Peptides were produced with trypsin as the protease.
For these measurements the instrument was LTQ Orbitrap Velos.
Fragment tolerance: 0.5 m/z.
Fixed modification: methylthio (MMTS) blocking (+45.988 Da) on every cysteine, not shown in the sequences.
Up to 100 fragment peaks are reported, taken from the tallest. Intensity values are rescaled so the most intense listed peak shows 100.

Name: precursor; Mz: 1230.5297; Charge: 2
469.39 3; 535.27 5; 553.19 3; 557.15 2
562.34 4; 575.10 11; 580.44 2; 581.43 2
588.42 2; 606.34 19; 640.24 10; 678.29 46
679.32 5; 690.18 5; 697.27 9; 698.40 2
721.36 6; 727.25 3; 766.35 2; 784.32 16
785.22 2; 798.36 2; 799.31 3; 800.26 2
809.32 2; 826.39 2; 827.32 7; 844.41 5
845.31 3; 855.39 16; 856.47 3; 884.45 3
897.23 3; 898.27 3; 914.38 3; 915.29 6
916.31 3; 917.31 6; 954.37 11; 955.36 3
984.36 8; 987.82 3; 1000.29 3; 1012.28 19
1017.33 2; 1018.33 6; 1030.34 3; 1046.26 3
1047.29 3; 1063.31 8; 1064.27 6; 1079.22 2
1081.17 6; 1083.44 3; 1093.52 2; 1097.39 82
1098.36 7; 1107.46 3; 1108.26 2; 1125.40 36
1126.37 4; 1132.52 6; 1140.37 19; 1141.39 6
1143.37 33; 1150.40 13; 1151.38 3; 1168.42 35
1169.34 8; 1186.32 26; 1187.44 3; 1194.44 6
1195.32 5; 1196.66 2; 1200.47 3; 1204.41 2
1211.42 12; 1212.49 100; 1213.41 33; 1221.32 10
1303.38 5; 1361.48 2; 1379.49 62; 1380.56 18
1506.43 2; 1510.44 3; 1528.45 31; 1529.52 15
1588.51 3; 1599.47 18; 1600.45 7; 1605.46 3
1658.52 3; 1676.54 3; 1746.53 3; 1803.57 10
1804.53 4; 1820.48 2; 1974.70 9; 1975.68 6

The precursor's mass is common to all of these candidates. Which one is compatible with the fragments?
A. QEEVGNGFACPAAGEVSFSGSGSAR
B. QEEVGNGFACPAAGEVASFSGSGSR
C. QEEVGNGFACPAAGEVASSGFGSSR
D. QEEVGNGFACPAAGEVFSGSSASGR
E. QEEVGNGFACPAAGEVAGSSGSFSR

E, namely QEEVGNGFACPAAGEVAGSSGSFSR. Matched b and y fragment ions: 18 for A, 21 for B, 22 for C, 18 for D and 24 for E.

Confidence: 0.99
Identified fragments: 1379.49: y15, 1528.45: y16, 606.34: y13++, 1140.37: y12, 1380.56: y15 iso1, 1599.47: y17, 855.39: y9, 784.32: y8, 1529.52: y16 iso1, 1150.40: a11, 1211.42: y13, 954.37: y10, 640.24: y6, 1803.57: y19 or b19-NH3, 697.27: b7-NH3, 1974.70: y21, 1063.31: b10-H2O, 1600.45: y17 iso1, 1975.68: y21 iso1, 1194.44: y13-NH3, 1081.17: b10, 915.29: b9-NH3, 1141.39: y12 iso1, 1195.32: y13-NH3 iso1, 1303.38: b13-NH3, 844.41: b8-NH3, 987.82: y21++, 1605.46: b16, 955.36: y10 iso1, 1746.53: y18, 1083.44: y11, 1510.44: y16-H2O, 553.19: y5, 1676.54: b17, 1588.51: b16-NH3, 727.25: y7, 1658.52: b17-H2O, 916.31: b9-NH3 iso1, 856.47: y9 iso1, 914.38: b9-H2O, 845.31: b8-NH3 iso1, 1820.48: b19, 1361.48: y15-H2O, 1506.43: b15, 698.40: b7-NH3 iso1, 785.22: y8 iso1